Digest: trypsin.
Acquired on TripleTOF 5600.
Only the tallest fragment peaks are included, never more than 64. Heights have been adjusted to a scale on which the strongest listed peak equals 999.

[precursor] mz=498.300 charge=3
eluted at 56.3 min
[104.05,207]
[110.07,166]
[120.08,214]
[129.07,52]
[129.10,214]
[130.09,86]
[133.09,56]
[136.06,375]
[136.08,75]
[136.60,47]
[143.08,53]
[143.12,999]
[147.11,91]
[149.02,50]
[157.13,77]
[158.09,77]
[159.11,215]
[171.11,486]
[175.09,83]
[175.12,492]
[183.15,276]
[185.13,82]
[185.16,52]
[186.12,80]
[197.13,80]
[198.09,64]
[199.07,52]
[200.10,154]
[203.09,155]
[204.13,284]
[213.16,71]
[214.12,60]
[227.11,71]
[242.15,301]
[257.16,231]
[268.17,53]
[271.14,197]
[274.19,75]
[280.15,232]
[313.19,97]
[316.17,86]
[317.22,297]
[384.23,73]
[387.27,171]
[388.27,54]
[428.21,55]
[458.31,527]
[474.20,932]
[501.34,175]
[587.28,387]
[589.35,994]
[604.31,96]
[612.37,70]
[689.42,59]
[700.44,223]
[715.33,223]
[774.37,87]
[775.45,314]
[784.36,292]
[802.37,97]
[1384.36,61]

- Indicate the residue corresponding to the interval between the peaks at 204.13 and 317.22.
  Peak-to-peak difference 113.09; matches leucine or isoleucine (L/I), residue mass 113.08.

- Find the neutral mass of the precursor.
  It is 1491.878 Da, since (m/z − 1.00728) × 3 gives that value.

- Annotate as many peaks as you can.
  129.10 -> y1-H2O | 130.09 -> y1-NH3 | 143.12 -> a2 | 147.11 -> y1 | 159.11 -> y3++ | 171.11 -> b2 | 186.12 -> y2-H2O | 204.13 -> y2 | 242.15 -> b3 | 271.14 -> VNG internal | 313.19 -> b4 | 317.22 -> y3 | 384.23 -> IAQA internal | 501.34 -> y5 | 612.37 -> y6-NH3 | 700.44 -> y7 | 775.45 -> b9-H2O

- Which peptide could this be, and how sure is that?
    AVAAVNGPIAQAILGK [confident]
Probable co-eluting peptide: SRDDLQSVMALVR/3 at m/z 497.26, with 175.12 -> y1 | 274.19 -> y2 | 387.27 -> y3 | 458.31 -> y4 | 474.20 -> b4 | 587.28 -> b5 | 589.35 -> y5 | 715.33 -> b6 | 802.37 -> b7